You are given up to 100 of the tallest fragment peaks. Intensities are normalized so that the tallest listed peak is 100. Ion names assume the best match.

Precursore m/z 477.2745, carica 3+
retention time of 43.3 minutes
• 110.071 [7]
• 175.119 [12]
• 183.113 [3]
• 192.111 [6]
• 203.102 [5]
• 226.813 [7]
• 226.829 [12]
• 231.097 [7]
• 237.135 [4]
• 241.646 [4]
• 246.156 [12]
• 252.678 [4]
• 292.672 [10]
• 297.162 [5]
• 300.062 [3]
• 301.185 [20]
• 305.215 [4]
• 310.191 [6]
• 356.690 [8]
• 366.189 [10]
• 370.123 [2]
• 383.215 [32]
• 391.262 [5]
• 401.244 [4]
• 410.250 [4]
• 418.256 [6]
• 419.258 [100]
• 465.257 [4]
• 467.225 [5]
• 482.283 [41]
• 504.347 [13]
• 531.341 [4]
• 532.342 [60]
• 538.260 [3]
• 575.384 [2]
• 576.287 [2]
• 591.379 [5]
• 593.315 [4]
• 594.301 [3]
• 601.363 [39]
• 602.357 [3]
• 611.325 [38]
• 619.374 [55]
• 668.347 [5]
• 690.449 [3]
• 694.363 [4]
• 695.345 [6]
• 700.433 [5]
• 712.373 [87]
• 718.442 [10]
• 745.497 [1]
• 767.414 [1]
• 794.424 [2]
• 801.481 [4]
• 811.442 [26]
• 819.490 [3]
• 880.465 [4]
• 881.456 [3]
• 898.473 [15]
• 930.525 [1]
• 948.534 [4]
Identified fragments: 175.119 is y1+, 246.156 is y2+, 383.215 is y3+, 192.111 is y3++, 482.283 is y4+, 241.646 is y4++, 611.325 is y5+, 712.373 is y6+, 356.690 is y6++, 811.442 is y7+, 898.473 is y8+, 419.258 is b1+, 532.342 is b2+, 619.374 is b3+, 718.442 is b4+, 819.490 is b5+, 948.534 is b6+, 366.189 is y3-NH3+, 465.257 is y4-NH3+, 593.315 is y5-H2O+, 594.301 is y5-NH3+, 297.162 is y5-H2O++, 694.363 is y6-H2O+, 695.345 is y6-NH3+, 880.465 is y8-H2O+, 601.363 is b3-H2O+, 700.433 is b4-H2O+, 801.481 is b5-H2O+, 930.525 is b6-H2O+, 391.262 is a1+, 504.347 is a2+, 591.379 is a3+, 690.449 is a4+, 203.102 is internal-TE-CO, 231.097 is internal-TE, 237.135 is internal-VH, 467.225 is internal-TEVH, 110.071 is imm. H, 305.215 is intact tag
Peptide: [TMTpro]-NISVTEVHAR (firm)
Formula: C55[13C]7H105N17[15N]2O19
Mass error: +0.5 ppm
Matched intensity: 86%
Backbone bonds with an ion: 9 of 9
Residues the ladder does not order: none

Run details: Digestion: trypsin. These spectra were measured on Orbitrap Fusion Lumos.